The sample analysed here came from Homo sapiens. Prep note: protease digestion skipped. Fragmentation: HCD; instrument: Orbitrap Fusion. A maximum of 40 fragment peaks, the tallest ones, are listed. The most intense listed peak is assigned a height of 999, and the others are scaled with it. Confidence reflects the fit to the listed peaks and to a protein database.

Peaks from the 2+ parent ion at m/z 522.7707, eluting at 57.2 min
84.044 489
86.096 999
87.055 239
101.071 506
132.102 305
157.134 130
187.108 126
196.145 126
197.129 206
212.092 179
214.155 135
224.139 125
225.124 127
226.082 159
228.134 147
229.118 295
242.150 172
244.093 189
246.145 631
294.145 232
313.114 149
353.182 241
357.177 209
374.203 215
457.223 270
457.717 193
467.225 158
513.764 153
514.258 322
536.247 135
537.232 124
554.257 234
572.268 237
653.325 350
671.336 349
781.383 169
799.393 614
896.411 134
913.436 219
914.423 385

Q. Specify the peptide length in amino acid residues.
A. The peptide has 9 residues.

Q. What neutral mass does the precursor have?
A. It comes to 1043.527 Da, via (m/z − 1.00728) × 2.

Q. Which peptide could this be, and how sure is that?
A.
- QLQDSVQNL	confident

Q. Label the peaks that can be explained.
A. y1 132.102, y2 246.145, y3 374.203, b2 242.150, b5 572.268, b6 671.336, b7 799.393, b8 913.436, y2-H2O 228.134, y2-NH3 229.118, y3-NH3 357.177, b2-H2O 224.139, b2-NH3 225.124, b3-NH3 353.182, b4-H2O 467.225, b5-H2O 554.257, b6-H2O 653.325, b7-H2O 781.383, b8-NH3 896.411, a1 101.071, a2 214.155, precursor-H2O 2+ 513.764, precursor-NH3 2+ 514.258, int. SV 187.108, int. QD 244.093, imm(Q-NH3) 84.044, imm(L/I) 86.096, imm(N) 87.055

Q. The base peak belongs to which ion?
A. The peak at m/z 86.096 comes from imm(L/I), that is, the immonium ion of leucine or isoleucine.